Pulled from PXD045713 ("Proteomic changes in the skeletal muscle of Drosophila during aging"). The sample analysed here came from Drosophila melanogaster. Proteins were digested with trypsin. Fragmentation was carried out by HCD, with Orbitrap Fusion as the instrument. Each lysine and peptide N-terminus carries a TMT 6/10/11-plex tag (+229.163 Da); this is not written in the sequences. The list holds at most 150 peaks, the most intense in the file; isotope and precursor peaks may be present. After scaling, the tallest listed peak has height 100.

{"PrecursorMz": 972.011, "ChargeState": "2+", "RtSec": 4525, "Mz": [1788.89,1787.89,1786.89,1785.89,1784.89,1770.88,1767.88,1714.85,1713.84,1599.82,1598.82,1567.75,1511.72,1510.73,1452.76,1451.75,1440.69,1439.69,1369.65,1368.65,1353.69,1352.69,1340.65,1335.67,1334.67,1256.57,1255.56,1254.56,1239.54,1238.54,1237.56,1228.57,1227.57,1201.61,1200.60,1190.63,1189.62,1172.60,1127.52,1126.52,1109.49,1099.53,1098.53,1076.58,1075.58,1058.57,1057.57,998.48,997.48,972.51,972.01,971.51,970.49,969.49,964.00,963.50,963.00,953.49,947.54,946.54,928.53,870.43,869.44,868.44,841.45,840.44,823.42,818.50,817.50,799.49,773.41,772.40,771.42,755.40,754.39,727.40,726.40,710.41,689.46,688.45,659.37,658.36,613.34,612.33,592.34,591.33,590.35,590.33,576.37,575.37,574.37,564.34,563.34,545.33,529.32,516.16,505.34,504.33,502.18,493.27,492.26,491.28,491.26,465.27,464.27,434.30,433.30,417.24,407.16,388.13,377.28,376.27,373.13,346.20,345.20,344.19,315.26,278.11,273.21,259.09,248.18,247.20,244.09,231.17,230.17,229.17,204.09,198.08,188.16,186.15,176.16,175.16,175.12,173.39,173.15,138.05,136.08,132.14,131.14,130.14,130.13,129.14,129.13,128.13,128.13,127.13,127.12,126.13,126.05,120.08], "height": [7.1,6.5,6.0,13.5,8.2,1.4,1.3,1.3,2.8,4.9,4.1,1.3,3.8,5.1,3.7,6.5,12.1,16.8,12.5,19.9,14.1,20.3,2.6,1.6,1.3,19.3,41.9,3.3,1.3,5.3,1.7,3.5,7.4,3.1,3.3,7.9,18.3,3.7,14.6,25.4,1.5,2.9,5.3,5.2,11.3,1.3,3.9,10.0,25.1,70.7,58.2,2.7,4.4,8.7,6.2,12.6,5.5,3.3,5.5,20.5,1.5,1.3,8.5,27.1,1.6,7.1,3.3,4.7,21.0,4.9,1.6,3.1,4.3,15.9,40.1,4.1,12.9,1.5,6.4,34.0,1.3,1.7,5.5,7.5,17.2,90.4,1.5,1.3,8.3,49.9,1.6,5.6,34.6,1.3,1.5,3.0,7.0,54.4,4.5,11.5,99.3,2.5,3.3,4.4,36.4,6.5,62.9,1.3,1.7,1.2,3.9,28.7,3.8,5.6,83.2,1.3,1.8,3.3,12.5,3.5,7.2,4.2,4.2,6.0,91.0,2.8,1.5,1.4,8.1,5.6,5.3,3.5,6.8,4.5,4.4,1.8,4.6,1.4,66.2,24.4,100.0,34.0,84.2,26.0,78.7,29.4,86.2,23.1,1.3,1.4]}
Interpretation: DFVYNEEELAAGK - 99%
PTMs: only the fixed ones
Calculated mass: 1942.0090 Da
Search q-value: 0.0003
Protein match: V-type proton ATPase subunit C (Vha44, Q9V7N5)
Location: 699-711
Organism: Drosophila melanogaster
Measured neutral mass: 1942.007 Da
Order taken from the database: none
Fragment ions:
120.08	immonium F
126.13	reporter ion
127.12	reporter ion
127.13	reporter ion
128.13	reporter ion
128.13	reporter ion
129.13	reporter ion
129.14	reporter ion
130.13	reporter ion
130.14	reporter ion
131.14	reporter ion
132.14	reporter ion isotope
136.08	immonium Y
230.17	whole tag
231.17	whole tag isotope
244.09	int NE
259.09	int EE
278.11	int YN
345.20	b1
346.20	b1 isotope
373.13	int NEE
376.27	y1
377.28	y1 isotope
388.13	int EEE
407.16	int YNE
433.30	y2
434.30	y2 isotope
464.27	a2
465.27	a2 isotope
492.26	b2
493.27	b2 isotope
502.18	int NEEE
504.33	y3
505.34	y3 isotope
563.34	a3
564.34	a3 isotope
575.37	y4
576.37	y4 isotope
591.33	b3
592.34	b3 isotope
688.45	y5
689.46	y5 isotope
726.40	a4
727.40	a4 isotope
754.39	b4
755.40	b4 isotope
799.49	y6-H2O
817.50	y6
818.50	y6 isotope
840.44	a5
841.45	a5 isotope
868.44	b5
869.44	b5 isotope
928.53	y7-H2O
946.54	y7
947.54	y7 isotope
963.00	parent-H2O++
963.50	parent-NH3++
964.00	parent-NH3++ isotope
969.49	a6
970.49	a6 isotope
972.01	parent++
972.51	parent++ isotope
997.48	b6
998.48	b6 isotope
1057.57	y8-H2O
1058.57	y8-H2O isotope
1075.58	y8
1076.58	y8 isotope
1098.53	a7
1099.53	a7 isotope
1109.49	b7-NH3
1126.52	b7
1127.52	b7 isotope
1172.60	y9-NH3
1189.62	y9
1190.63	y9 isotope
1227.57	a8
1228.57	a8 isotope
1237.56	b8-H2O
1238.54	b8-NH3
1239.54	b8-NH3 isotope
1255.56	b8
1256.57	b8 isotope
1334.67	y10-H2O
1335.67	y10-NH3
1340.65	a9
1352.69	y10
1353.69	y10 isotope
1368.65	b9
1369.65	b9 isotope
1439.69	b10
1440.69	b10 isotope
1451.75	y11
1452.76	y11 isotope
1510.73	b11
1511.72	b11 isotope
1567.75	b12
1598.82	y12
1599.82	y12 isotope